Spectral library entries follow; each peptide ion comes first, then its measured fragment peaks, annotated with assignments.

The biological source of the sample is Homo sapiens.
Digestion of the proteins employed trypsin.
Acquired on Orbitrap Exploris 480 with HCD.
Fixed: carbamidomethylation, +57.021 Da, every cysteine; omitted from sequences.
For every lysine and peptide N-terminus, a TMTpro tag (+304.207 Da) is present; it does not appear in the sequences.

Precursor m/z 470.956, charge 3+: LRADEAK
112.087	62	R-NH3 immonium
120.069	126	?
150.099	53	?
173.149	52	?
175.119	50	?
195.655	46	?
222.157	69	?
230.170	174	?
232.140	86	?
305.214	105	cleaved tag
344.743	99	?
351.210	44	?
380.735	320	b4(2+)
388.287	67	?
390.304	48	a1
404.227	54	?
418.299	63	b1
431.259	62	?
445.256	135	b5(2+)
451.319	166	y1
489.781	132	?
522.355	181	y2
553.826	93	?
557.372	120	b2-NH3
582.340	55	?
591.350	241	?
603.337	76	?
605.345	238	?
619.361	53	?
619.860	107	?
627.368	82	?
627.870	189	?
628.372	537	?
628.410	62	b3-NH3
651.398	106	y3
734.388	87	?
743.438	165	b4-NH3
760.463	102	b4
806.421	54	?
822.428	81	?
823.436	108	?
824.436	131	?
872.477	46	b5-NH3
889.505	46	b5
951.529	60	?
978.549	83	?
1008.553	57	?
1026.574	90	?
1027.576	113	?
1067.573	44	?
1081.586	62	?
1082.591	94	?
1083.598	286	?
1096.600	177	?
1098.608	267	?
1100.621	999	?
1102.618	680	?
1106.647	109	?
1112.600	70	?
1124.600	48	?
1126.606	60	?
1128.614	122	?
1129.621	179	?
1131.615	128	?
Probability: 0.98